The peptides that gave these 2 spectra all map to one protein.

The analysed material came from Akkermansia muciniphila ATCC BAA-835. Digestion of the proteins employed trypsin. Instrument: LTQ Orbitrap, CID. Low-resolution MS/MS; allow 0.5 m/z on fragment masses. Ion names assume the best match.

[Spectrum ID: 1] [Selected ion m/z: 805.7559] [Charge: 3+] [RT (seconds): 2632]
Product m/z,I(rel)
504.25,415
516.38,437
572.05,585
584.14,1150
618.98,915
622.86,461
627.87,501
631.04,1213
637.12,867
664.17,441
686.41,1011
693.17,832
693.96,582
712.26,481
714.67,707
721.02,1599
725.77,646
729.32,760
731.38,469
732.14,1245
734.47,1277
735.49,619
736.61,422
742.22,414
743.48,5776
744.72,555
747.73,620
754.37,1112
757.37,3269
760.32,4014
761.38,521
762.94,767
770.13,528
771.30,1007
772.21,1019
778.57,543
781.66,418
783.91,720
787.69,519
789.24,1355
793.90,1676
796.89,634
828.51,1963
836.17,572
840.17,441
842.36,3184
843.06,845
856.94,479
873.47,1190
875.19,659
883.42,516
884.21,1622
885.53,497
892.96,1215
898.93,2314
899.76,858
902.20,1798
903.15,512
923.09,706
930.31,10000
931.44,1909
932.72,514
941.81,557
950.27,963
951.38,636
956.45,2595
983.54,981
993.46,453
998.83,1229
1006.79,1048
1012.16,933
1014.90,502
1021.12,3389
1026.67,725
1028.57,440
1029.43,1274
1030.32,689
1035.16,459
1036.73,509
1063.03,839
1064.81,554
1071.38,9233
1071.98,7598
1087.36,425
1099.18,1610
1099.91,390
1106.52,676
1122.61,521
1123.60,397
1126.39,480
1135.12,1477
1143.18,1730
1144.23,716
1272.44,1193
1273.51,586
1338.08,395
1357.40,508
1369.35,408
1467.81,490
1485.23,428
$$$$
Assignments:
631.04: y6+
760.32: y7+ +E
873.47: y8+ +I
930.31: y9+ +G
1029.43: y10+ +V
693.17: y13++ +LEN
757.37: y14++ +K
842.36: y16++ +GI
898.93: y17++ +L
956.45: y18++ +D
1021.12: y19++ +E
1071.38: y20++ +T
618.98: b5+
732.14: b6+ +L
789.24: b7+ +G
902.20: b8+ +I
743.48: b13++
828.51: b15++ +GI
892.96: b16++ +E
950.27: b17++ +D
1006.79: b18++ +L
1135.12: b21++ +GQA
742.22: y7-H2O+
734.47: b13-H2O++
637.12: y12++ or b11++
772.21: b14++ or b7-NH3+
1272.44: y12+ or b11+
761.38: y7+ 13C
903.15: b8+ 13C
931.44: y9+ 13C
Call: C[+57.0215]ITEDLGIKLENVGIEDLGQAK, 99%

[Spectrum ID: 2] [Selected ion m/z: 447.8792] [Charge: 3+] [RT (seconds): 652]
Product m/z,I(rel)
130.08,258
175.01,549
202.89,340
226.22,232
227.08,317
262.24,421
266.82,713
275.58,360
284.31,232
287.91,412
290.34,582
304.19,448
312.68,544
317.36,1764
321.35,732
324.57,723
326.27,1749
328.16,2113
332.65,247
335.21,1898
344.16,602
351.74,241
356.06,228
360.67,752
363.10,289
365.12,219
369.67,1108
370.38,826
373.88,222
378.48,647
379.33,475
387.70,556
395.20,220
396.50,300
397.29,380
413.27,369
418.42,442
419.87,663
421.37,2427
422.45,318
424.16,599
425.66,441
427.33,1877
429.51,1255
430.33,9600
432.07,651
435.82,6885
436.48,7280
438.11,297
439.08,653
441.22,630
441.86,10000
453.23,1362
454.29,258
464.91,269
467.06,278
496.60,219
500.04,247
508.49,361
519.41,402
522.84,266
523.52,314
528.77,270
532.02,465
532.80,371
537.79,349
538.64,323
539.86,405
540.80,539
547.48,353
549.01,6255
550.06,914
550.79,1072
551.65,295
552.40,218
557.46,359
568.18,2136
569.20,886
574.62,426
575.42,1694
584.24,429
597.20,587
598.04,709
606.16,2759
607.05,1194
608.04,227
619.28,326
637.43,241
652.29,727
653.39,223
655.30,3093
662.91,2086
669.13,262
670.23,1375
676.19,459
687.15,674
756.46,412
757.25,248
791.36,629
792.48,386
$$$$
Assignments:
453.23: y3+ +YDR
568.18: y4+ +D
655.30: y5+ +S
328.16: y5++
429.51: y7++ +TT
550.79: y9++ +KD
369.67: y6-H2O++
335.21: b6-H2O++
436.48: b8-H2O++
575.42: b10-H2O++
441.86: precursor-H2O+++
454.29: y3+ 13C
569.20: y4+ 13C
Call: QIKDTTSDYDR, 90%

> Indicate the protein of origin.
Chaperonin GroEL (groEL, B2UKV8).

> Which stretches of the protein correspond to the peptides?
CITEDLGIKLENVGIEDLGQAK (299-320), QIKDTTSDYDR (351-361).

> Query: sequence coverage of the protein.
The covered part amounts to 33 of 550 residues (6%).